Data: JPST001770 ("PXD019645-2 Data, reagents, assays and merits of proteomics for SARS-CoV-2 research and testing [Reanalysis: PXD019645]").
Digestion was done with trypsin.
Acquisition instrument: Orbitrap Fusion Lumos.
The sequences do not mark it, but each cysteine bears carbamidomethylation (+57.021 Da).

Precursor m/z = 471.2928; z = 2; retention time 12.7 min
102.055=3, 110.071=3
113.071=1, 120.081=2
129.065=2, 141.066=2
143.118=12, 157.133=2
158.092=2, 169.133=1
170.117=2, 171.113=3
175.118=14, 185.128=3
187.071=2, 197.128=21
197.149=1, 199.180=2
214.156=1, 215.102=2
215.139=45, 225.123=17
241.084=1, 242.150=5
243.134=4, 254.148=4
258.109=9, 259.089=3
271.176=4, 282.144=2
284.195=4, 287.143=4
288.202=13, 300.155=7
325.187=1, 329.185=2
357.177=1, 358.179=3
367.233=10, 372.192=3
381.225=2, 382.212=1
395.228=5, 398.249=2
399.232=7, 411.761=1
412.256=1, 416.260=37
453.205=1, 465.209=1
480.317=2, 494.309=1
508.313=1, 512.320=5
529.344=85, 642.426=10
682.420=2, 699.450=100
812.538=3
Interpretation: ELGLLQLR 50%; alternatively ELGILQLR 50%
Mass alone cannot separate the I and L versions.
Measured neutral mass: 940.571 Da
Peak labels under the best match: {"y1": 175.118, "y2": 288.202, "y3": 416.260, "y4": 529.344, "y5": 642.426, "y6": 699.450, "y7": 812.538, "b2": 243.134, "b3": 300.155, "y1-NH3": 158.092, "y2-NH3": 271.176, "y3-H2O": 398.249, "y3-NH3": 399.232, "y4-NH3": 512.320, "y6-NH3": 682.420, "b2-H2O": 225.123, "b3-H2O": 282.144, "b4-H2O": 395.228, "b5-H2O": 508.313, "a1": 102.055, "a2": 215.139, "internal-LG-CO": 143.118, "internal-LG": 171.113, "internal-LQ-CO": 214.156, "internal-LQ": 242.150, "internal-LGL": 284.195, "internal-GLLQ": 412.256}